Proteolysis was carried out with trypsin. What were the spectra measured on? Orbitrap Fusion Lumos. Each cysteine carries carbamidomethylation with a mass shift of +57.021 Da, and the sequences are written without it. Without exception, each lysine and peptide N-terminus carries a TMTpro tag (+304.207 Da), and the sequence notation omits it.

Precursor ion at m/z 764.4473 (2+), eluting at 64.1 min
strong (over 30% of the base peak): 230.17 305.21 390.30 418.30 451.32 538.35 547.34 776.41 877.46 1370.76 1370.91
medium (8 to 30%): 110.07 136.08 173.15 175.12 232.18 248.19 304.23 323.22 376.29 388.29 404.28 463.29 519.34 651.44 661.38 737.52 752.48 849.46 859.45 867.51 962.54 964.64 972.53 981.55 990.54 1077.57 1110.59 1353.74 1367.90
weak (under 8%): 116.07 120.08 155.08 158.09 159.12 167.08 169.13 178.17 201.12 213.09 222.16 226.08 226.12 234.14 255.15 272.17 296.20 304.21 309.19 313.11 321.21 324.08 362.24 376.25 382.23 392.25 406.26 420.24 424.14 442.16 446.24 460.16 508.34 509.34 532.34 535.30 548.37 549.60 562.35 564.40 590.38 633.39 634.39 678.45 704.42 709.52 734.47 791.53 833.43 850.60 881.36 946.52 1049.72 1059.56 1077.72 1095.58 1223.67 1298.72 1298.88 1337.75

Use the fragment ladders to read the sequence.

With a charge of 2+, the precursor at m/z 764.4473 amounts to 1526.880 Da as a neutral molecule.

y series read C-terminus first; origin at water plus a proton (19.018):
y1 451.32: +432.30 = K(+304.21)
y2 538.35: +87.03 = S
y3 651.44: +113.09 = L/I
y4 752.48: +101.04 = T
y5 867.51: +115.03 = D
y6 981.55: +114.04 = N
y7 1110.59: +129.04 = E
Difference between MH+ and the last y ion: 417.30 = L/I with the terminal +304.21

b ladder from the N-terminus, baseline proton = 1.007:
b1 418.30: +417.29 = L/I with the terminal +304.21
b2 547.34: +129.04 = E
b3 661.38: +114.04 = N
b4 776.41: +115.03 = D
b5 877.46: +101.05 = T
b6 990.54: +113.08 = L/I
b7 1077.57: +87.03 = S
Gap between the last b ion and the whole peptide (MH+, less water): 432.31 = K(+304.21)

Peptide match LENDTISK; calc. mass 1526.880 Da. These steps cannot tell L from I.

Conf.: 99%
Annotated peaks: 305.21 is tag ion | 390.30 is a1 | 418.30 is b1 | 451.32 is y1 | 460.16 is int. ENDT | 519.34 is a2 | 538.35 is y2 | 547.34 is b2 | 633.39 is a3 | 651.44 is y3 | 661.38 is b3 | 734.47 is y4-H2O | 752.48 is y4 | 776.41 is b4 | 849.46 is a5 | 859.45 is b5-H2O | 867.51 is y5 | 877.46 is b5 | 962.54 is a6 | 972.53 is b6-H2O | 981.55 is y6 | 990.54 is b6 | 1059.56 is b7-H2O | 1077.57 is b7 | 1110.59 is y7